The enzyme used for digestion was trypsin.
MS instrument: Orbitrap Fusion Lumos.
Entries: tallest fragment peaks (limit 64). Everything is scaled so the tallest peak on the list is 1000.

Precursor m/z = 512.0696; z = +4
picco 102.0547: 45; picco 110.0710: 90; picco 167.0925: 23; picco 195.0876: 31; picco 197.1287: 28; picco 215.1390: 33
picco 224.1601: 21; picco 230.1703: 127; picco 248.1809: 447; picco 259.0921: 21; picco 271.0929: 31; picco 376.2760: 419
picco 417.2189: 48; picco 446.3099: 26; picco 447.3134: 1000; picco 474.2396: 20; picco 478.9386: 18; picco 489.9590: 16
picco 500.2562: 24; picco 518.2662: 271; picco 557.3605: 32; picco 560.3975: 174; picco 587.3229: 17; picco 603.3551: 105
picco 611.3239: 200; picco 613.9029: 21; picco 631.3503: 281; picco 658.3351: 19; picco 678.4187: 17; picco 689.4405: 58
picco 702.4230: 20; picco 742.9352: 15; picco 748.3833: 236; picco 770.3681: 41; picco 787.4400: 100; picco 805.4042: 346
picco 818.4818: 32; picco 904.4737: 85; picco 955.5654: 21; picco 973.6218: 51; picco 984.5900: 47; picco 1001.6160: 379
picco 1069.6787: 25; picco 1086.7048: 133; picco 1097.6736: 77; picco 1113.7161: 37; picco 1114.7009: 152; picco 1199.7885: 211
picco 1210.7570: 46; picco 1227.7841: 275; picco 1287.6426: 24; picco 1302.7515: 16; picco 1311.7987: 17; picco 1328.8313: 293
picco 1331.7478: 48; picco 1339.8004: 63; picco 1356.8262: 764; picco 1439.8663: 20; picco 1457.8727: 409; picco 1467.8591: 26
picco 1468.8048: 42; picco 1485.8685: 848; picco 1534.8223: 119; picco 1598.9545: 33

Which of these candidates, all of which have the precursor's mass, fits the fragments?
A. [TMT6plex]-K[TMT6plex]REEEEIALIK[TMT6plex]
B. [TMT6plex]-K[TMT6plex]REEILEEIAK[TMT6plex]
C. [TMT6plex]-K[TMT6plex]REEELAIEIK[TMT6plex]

B, i.e. [TMT6plex]-K[TMT6plex]REEILEEIAK[TMT6plex]. Compare the matched b and y ions: 3 for A, 12 for B and 3 for C.

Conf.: very strong
Marked peaks: y1 = 376.2760; y2 = 447.3134; y2^2 = 224.1601; y3 = 560.3975; y4 = 689.4405; y5 = 818.4818; b4 = 1001.6160; b5 = 1114.7009; b6 = 1227.7841; b7 = 1356.8262; b8 = 1485.8685; b9 = 1598.9545; b4-NH3 = 984.5900; b5-NH3 = 1097.6736; b6-NH3 = 1210.7570; b7-NH3 = 1339.8004; b8-H2O = 1467.8591; a4 = 973.6218; a5 = 1086.7048; a6 = 1199.7885; a7 = 1328.8313; a8 = 1457.8727; int(EE) = 259.0921; Imm-E = 102.0547; tag ion = 230.1703